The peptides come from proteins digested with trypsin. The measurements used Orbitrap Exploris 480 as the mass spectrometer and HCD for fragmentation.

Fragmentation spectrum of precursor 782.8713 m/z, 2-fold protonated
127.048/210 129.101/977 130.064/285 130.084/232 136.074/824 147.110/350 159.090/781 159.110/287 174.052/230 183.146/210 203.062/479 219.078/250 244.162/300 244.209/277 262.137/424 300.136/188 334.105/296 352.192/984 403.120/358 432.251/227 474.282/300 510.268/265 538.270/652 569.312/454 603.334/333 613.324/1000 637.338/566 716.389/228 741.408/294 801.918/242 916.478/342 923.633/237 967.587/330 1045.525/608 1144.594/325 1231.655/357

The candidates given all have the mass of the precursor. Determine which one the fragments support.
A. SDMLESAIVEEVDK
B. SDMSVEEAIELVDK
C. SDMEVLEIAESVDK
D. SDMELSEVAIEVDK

B (SDMSVEEAIELVDK). Matched b and y ions by option: 5 for A, 8 for B, 5 for C and 6 for D.

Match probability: 99%
Explained peaks: y1-H2O (129.10) | y1-NH3 (130.08) | y1 (147.11) | b2 (203.06) | y2 (262.14) | b3 (334.11) | b4-H2O (403.12) | y4 (474.28) | y5 (603.33) | y8 (916.48) | y9 (1045.53) | y10 (1144.59) | y11 (1231.66)